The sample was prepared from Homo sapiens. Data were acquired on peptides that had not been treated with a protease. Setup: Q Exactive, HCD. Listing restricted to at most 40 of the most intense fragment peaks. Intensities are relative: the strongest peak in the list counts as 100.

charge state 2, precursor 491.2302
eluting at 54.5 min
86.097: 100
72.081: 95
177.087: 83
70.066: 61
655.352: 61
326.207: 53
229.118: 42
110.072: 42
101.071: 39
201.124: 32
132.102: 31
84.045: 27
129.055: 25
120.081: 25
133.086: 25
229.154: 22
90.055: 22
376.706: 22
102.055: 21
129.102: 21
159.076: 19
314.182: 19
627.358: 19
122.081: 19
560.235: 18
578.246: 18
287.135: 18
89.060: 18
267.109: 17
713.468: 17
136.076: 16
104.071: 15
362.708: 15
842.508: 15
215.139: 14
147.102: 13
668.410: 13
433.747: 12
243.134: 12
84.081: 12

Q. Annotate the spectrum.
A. y1+ at 90.06; y2+ at 177.09; b2+ at 229.12; b5+ at 578.25; y2-H2O+ at 159.08; y3-H2O+ at 287.14; b5-H2O+ at 560.24; a2+ at 201.12; immonium V at 72.08; immonium E-H2O at 84.05; immonium Q at 101.07; immonium E at 102.06; immonium F at 120.08

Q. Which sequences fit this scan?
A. VEFDSVQSA (firm, 98%)

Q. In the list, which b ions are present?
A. b2 and b5.

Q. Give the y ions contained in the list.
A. y1 and y2.